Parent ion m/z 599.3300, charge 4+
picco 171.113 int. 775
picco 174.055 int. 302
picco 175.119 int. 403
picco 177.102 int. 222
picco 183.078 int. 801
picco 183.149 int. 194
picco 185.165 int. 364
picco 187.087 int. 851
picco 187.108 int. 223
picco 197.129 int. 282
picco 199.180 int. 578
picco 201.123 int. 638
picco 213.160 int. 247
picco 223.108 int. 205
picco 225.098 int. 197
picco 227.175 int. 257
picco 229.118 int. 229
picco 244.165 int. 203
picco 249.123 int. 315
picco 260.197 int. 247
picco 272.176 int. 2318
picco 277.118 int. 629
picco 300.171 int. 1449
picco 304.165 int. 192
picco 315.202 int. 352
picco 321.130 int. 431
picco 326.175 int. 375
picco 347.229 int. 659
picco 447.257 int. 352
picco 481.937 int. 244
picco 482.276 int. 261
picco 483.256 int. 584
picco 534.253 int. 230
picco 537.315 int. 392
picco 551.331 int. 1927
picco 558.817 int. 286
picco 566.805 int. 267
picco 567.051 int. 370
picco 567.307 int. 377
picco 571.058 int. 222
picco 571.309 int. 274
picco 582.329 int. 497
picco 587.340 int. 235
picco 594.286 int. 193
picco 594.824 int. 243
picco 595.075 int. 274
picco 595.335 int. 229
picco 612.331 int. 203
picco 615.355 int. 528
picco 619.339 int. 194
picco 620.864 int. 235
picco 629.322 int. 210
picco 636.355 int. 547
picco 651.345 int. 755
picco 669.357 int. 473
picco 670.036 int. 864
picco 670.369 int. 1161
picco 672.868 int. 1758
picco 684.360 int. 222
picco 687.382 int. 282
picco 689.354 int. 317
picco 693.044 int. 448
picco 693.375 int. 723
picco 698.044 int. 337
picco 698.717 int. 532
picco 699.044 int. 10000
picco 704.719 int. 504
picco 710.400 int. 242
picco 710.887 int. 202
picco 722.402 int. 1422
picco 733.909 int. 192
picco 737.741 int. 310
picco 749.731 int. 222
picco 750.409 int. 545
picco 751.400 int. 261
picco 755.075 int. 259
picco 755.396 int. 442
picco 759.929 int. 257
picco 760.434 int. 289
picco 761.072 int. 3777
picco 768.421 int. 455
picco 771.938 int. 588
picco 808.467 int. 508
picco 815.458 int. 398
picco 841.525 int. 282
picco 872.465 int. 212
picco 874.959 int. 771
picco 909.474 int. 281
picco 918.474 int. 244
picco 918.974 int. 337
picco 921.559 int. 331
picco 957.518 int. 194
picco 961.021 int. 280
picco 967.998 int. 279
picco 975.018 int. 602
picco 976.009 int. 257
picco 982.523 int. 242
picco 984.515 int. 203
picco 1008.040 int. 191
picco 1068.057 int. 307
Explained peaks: 260.20 (y2 +LK) | 347.23 (y3 +S) | 872.47 (y8) | 620.86 (y11++ +LVR) | 733.91 (y13++ +PE) | 587.34 (y15+++ +HR) | 636.36 (y16+++ +F) | 670.04 (y17+++ +T) | 699.04 (y18+++ +S) | 761.07 (y19+++ +W) | 571.06 (y19++++) | 300.17 (b2 +LW) | 1068.06 (b18++) | 272.18 (a2) | 594.82 (p-H2O++++) | 595.08 (p-NH3++++) | 571.31 (y19++++ 13C) | 670.37 (y17+++ 13C)
Peptide candidates:
- LWSTFHRPELVRPALEN[+0.9840]SLK (prob. 0.99)
Mods: deamidation on N17 | Elemental formula: C110H172N30O30 | Monoisotopic mass: 2393.2856 Da | Error: +2.2 ppm | Explained intensity: 41% | Cleavages seen: 10 of 19 | Taxon: Homo sapiens | Measured neutral mass: 2393.291 Da | Stretches of unproven order: H6-R7, P8-E9, L10-R12, P13-N17, L19-K20

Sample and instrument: The sample was taken from Homo sapiens. Recorded for this sample: material: glioblastoma cell line cells. How were the ions fragmented? By HCD.